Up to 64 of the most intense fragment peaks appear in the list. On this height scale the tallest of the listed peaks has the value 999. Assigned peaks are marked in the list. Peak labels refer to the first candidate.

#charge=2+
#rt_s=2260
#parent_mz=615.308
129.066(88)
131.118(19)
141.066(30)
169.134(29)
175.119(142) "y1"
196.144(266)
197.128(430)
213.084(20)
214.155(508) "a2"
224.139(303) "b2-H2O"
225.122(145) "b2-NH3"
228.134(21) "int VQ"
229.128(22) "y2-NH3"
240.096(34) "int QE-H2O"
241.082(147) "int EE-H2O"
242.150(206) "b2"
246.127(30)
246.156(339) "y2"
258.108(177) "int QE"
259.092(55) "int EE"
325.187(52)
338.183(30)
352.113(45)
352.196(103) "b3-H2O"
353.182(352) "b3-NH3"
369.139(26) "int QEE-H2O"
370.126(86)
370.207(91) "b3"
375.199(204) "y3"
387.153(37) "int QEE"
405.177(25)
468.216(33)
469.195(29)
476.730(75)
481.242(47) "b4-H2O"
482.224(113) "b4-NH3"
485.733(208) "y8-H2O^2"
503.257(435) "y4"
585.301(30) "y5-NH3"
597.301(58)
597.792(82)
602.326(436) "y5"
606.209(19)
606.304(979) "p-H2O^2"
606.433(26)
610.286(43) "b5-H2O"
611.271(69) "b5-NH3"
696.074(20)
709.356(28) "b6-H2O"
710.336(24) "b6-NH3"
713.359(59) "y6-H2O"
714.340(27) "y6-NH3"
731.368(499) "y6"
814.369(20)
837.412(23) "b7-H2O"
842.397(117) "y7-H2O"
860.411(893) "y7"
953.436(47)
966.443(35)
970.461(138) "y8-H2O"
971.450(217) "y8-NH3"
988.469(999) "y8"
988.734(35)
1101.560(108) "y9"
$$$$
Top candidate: QLQEEVQEAR
Confidence in the match: very strong, 99%
Elemental formula: C50H84N16O20
Calculated mass: 1228.6048 Da
Intensity explained: 84%
Cleavages seen: 9 of 9
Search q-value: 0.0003
Organism: Ramazzottius varieornatus
Neutral mass: 1228.601 Da
Order not shown by the fragments: none

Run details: The study covers Ramazzottius varieornatus and Hypsibius exemplaris. Recorded for this sample: material: storage cells; treatment: starved 48 h. Protein cleavage by trypsin. MS/MS on Orbitrap Exploris 480, fragmentation by HCD.